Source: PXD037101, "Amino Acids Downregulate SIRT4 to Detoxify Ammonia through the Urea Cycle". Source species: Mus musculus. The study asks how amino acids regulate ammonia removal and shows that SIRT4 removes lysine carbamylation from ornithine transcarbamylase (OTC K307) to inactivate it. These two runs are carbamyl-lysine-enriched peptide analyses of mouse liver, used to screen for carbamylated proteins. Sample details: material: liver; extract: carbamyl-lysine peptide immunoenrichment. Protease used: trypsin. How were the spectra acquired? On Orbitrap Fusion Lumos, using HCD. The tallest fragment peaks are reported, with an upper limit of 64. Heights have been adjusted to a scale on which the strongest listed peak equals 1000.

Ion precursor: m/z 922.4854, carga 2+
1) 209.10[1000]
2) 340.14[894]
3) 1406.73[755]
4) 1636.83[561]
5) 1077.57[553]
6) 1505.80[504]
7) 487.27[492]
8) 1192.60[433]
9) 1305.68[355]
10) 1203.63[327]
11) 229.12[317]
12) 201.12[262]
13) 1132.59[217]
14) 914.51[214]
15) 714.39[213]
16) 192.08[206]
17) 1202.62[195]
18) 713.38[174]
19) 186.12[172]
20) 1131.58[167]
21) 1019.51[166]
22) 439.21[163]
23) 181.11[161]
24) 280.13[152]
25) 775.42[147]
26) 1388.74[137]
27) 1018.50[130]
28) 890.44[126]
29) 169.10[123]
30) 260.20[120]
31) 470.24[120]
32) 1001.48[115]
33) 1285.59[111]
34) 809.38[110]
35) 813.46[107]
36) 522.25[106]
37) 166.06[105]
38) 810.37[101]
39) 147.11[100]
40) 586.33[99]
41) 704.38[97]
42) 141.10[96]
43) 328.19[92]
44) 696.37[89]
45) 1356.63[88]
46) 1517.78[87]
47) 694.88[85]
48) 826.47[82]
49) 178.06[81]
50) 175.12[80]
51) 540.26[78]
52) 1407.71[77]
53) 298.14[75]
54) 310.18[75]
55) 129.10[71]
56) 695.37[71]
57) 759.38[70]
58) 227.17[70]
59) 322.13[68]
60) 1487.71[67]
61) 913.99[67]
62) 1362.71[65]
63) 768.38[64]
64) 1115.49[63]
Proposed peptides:
1) EVVEK(+57.02)AIQDAGC(+57.02)QVLK (75%)
2) something unlisted (25%)
Marked peaks:
- y1-H2O, 129.10
- y1, 147.11
- a2, 201.12
- b2, 229.12
- y2, 260.20
- b3-H2O, 310.18
- b3, 328.19
- b4-H2O, 439.21
- b6-H2O, 695.37
- y6, 704.38
- b6, 713.38
- y7, 775.42
- b7, 826.47
- y8, 890.44
- y9-NH3, 1001.48
- y9, 1018.50
- y9 isotope, 1019.51
- y10, 1131.58
- y10 isotope, 1132.59
- y11, 1202.62